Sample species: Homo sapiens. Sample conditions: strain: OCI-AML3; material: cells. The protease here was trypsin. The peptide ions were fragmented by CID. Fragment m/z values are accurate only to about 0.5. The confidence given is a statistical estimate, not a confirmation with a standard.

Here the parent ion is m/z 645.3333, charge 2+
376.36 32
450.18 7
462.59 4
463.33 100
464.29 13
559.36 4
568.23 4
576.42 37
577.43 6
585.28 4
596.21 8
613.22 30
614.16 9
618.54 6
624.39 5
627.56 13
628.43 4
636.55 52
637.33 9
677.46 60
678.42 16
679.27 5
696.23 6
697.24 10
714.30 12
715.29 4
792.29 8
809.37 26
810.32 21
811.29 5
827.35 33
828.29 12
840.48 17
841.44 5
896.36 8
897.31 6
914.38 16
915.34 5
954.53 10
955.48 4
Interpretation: DGYNYTLSK(tmt)
ID confidence: 99%
PTMs: a TMT 6/10/11-plex tag on K9
Theoretical neutral mass: 1288.6502 Da
Error: +1.4 ppm
Bonds covered: 6 of 8
Source protein: Protein S100-A11 (S100A11, P31949)
Protein positions: 28-36
Taxon: Homo sapiens
Order not fixed by the main ion series: D1-Y3
Identified fragments:
376.36	y1
450.18	b4
463.33	y2
464.29	y2 isotope
576.42	y3
577.43	y3 isotope
585.28	a5
596.21	b5-NH3
613.22	b5
614.16	b5 isotope
636.55	p-H2O++
677.46	y4
678.42	y4 isotope
696.23	b6-H2O
697.24	b6-NH3
714.30	b6
715.29	b6 isotope
809.37	b7-H2O
827.35	b7
828.29	b7 isotope
840.48	y5
841.44	y5 isotope
896.36	b8-H2O
914.38	b8
915.34	b8 isotope
954.53	y6
955.48	y6 isotope